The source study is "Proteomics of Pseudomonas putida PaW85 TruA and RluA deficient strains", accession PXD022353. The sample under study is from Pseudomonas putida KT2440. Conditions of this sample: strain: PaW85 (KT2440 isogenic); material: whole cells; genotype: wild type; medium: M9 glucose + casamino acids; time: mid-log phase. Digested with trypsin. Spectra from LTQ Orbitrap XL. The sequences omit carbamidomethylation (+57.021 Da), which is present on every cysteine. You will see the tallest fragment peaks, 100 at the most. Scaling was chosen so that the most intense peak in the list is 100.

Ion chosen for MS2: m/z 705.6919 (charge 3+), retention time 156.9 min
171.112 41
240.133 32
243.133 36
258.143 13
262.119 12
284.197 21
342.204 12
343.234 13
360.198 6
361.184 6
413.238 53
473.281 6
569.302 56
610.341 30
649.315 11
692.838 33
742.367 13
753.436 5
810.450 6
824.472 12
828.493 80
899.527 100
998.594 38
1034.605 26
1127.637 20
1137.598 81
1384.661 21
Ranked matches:
* LSGINFVSCPTESIHLQGR 98%
PTMs: only the fixed ones
Calculated monoisotopic mass: 2114.0579 Da
Matched intensity: 40%
Protein match: Cytosine deaminase / isoguanine deaminase (codA, Q88I13)
Position in protein: 263-281
Organism: Pseudomonas putida
Fragment assignments:
1137.598  y10
569.302  y10++
692.838  y12++
240.133  b3-H2O
610.341  y5
1384.661  y12
258.143  b3
742.367  y13++
649.315  y11++
361.184  int. NFV
810.450  y7
360.198  y3
473.281  y4
Probable co-eluting peptide: AVLEVAGVQNVLAK, 2+, precursor 705.92. Ions: b2 171.112, b3 284.197, b4 413.238, y8 828.493, y9 899.527, y10 998.594, y11 1127.637